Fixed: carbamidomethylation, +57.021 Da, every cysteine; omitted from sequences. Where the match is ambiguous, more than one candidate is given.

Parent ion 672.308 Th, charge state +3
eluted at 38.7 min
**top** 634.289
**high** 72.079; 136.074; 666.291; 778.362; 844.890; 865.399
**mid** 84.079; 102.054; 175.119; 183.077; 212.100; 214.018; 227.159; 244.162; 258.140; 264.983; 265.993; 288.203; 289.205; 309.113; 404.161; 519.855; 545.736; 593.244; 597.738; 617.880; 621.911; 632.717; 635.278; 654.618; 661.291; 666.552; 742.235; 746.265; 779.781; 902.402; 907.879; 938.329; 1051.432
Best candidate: NPDSLSSQEAVSYQDQPK with a sodium ion in place of a proton (+21.982 Da) (unlocalised)
Confidence in the match: possible, 40%
Alternative assignments: none of these [possible, 60%]
Precursor neutral mass: 2013.902 Da
Fragment annotation: y2 244.162, y6 778.362, y7 865.399, y15++ 844.890, y16++ 902.402, y17+++ 634.289, b2 212.100, b10 1051.432, b3-H2O 309.113, precursor-H2O+++ 666.291, imm(V) 72.079, imm(K-NH3) 84.079, imm(Y) 136.074

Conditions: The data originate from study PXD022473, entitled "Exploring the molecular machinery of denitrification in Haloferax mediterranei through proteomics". The analysed material came from Haloferax mediterranei ATCC 33500. Sample conditions: strain: R-4 (ATCC 33500); material: membrane fraction (detergent micelles); genotype: wild type; treatment: anaerobic with 50 mM nitrate (denitrifying); time: 6 days anaerobic incubation; medium: 20% salt water with 0.5% yeast extract; extract: Triton X-100 solubilised membrane proteins; method: reversed-phase peptide LC, positive ESI QTOF, Auto MS/MS. The digest was prepared with trypsin. Fragmented using CID.